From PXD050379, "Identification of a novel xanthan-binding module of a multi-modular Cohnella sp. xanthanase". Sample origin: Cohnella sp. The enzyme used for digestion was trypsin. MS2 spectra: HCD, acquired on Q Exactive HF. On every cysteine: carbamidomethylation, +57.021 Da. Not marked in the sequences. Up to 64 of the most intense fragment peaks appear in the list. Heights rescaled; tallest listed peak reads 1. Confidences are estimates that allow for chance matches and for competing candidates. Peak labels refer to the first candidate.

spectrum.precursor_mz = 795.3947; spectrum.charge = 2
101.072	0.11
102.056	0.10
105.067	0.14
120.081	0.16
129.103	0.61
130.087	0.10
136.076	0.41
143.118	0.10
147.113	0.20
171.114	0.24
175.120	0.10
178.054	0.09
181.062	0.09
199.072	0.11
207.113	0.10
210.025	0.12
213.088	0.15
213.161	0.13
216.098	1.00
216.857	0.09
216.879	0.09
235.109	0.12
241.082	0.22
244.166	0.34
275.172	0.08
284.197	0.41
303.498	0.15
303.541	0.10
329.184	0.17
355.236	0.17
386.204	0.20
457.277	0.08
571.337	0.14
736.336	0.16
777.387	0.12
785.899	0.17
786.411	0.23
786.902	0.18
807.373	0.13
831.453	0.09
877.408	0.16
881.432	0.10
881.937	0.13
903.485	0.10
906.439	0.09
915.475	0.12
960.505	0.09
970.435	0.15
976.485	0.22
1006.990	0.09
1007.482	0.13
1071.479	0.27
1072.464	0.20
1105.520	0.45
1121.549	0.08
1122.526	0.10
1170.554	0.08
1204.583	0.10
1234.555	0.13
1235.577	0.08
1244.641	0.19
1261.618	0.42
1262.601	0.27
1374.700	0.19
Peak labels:
101.072: imm(Q)
102.056: imm(E)
120.081: imm(F)
129.103: y1-H2O
130.087: y1-NH3
147.113: y1
199.072: b2-NH3
216.098: b2
244.166: y2
329.184: b3
386.204: b4
877.408: y7
976.485: y8
1105.520: y9
1204.583: y10
1261.618: y11
1374.700: y12
Putative IDs:
  SQIGVEVENDFQPK (confidence 99%)
Formula: C69H108N18O25; Precursor mass error: +1.0 ppm; Matched intensity: 41%; From protein: DNA topoisomerase 1 (topA, A0ABT6THC6); Order not fixed by the main ion series: S1-Q2, E8-Q12